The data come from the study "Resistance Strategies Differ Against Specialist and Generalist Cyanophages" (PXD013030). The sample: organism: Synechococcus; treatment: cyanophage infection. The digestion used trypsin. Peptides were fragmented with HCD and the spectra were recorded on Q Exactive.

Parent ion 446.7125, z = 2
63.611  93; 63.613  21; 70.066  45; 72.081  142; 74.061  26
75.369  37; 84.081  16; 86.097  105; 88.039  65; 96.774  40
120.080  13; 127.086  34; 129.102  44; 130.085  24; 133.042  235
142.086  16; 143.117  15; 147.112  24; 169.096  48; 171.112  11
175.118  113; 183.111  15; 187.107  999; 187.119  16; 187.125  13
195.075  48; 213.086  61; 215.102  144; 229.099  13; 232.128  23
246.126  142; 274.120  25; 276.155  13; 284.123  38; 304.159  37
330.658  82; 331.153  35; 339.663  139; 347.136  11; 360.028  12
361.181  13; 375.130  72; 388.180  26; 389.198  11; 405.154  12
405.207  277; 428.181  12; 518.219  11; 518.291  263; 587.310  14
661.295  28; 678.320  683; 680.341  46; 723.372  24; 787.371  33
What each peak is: y1 (175.118); y2 (304.159); y3 (405.207); y4 (518.291); y5 (678.320); y5^2 (339.663); y6^2 (389.198); b2 (215.102); b3 (375.130); y3-NH3 (388.180); y5-NH3 (661.295); y5-H2O^2 (330.658); y5-NH3^2 (331.153); a1 (88.039); a2 (187.107); a3 (347.136); internal C(cam)I-CO (246.126); internal C(cam)I (274.120); V immonium (72.081); T immonium (74.061); L/I immonium (86.097); C(cam) immonium (133.042)
Peptide: DVC(cam)ITER [high]
Modified residues: carbamidomethylation on C3 | Elemental formula: C35H61N11O14S | Explained intensity: 80% | Observed mass: 891.410 Da